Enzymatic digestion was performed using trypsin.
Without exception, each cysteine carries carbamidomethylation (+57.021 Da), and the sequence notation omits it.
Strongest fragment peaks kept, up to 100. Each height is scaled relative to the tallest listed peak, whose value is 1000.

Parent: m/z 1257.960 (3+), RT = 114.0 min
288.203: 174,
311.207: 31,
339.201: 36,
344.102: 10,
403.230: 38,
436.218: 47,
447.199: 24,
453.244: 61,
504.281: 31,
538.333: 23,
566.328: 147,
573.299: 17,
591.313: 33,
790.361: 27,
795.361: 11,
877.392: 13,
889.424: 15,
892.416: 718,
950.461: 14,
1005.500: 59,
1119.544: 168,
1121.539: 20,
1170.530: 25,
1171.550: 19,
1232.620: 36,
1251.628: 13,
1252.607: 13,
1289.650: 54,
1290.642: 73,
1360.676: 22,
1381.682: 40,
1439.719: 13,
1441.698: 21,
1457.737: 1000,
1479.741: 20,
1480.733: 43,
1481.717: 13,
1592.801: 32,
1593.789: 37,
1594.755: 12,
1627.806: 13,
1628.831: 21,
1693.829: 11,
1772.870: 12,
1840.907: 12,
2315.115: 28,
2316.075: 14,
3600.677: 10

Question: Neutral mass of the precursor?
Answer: First m/z − 1.00728, then × 3: 3770.858 Da.

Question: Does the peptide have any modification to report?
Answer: No, there is none to report.

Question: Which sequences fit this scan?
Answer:
1. DKFLSPDFTSLEVLTFCGSGIPAGINIPNYDDIR: 99%

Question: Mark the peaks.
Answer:
- 288.20: y2
- 403.23: y3
- 795.36: y6
- 892.42: y7
- 1005.50: y8
- 1119.54: y9
- 1232.62: y10
- 1289.65: y11
- 1360.68: y12
- 1457.74: y13
- 504.28: b4
- 591.31: b5
- 950.46: b8
- 1251.63: b11
- 1479.74: b13
- 2315.12: b21
- 1627.81: b30 2+
- 1439.72: y13-H2O
- 1252.61: y23-NH3 2+
- 573.30: b5-H2O
- 1480.73: b28-NH3 2+
- 339.20: internal-GIPA
- 453.24: internal-PAGIN
- 566.33: internal-PAGINI
- 1290.64: y11 M+1

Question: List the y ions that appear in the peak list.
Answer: y2, y3, y6, y7, y8, y9, y10, y11, y12 and y13.

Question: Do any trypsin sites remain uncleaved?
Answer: Yes, 1; the enzyme did not cut after K2.

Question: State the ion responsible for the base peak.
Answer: The peak at m/z 1457.737 comes from y13, that is, the last 13 residues (PAGINIPNYDDIR), charge 1+.